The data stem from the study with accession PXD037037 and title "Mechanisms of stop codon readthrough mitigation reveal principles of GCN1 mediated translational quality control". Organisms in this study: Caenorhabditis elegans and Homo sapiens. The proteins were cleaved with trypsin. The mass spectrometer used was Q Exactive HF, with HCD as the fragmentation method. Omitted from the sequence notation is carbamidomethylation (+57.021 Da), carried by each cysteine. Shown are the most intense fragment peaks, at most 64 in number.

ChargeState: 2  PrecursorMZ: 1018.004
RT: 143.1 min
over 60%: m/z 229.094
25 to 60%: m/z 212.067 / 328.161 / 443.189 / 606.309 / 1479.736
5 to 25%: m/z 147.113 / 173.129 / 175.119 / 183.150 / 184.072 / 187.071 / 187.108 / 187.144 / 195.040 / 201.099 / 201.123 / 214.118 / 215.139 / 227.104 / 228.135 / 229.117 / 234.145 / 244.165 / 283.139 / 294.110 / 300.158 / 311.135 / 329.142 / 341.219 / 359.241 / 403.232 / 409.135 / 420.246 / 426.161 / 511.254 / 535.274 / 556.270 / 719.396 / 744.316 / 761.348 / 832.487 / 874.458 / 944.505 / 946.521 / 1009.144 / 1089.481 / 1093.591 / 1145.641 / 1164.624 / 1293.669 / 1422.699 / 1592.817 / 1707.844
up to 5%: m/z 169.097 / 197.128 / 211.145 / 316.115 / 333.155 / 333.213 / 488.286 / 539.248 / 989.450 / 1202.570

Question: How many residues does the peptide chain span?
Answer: A total of 19 residues.

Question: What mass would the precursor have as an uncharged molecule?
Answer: First m/z − 1.00728, then × 2: 2033.993 Da.

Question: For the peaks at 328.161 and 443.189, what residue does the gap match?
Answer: Gap: 115.028 | Match: aspartate (D) | Residue mass: 115.027

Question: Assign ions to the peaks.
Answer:
147.113  y1+
234.145  y2+
333.213  y3+
420.246  y4+
535.274  y5+
606.309  y6+
719.396  y7+
946.521  y9+
1093.591  y10+
1164.624  y11+
1293.669  y12+
1422.699  y13+
1479.736  y14+
1592.817  y15+
1707.844  y16+
229.094  b2+
328.161  b3+
443.189  b4+
556.270  b5+
1089.481  b10+
212.067  b2-NH3+
311.135  b3-NH3+
426.161  b4-NH3+
539.248  b5-NH3+
201.099  a2+
169.097  int. SV-H2O
187.071  int. GE
187.108  int. SV
201.123  int. DL-CO
214.118  int. NV
228.135  int. NI
229.117  int. DL
300.158  int. LGE
316.115  int. GEE
333.155  int. AFN
341.219  int. NIL
488.286  int. FNIL

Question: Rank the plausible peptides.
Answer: NNVDLGEEAFNILADSVSK
How sure: firm, 99%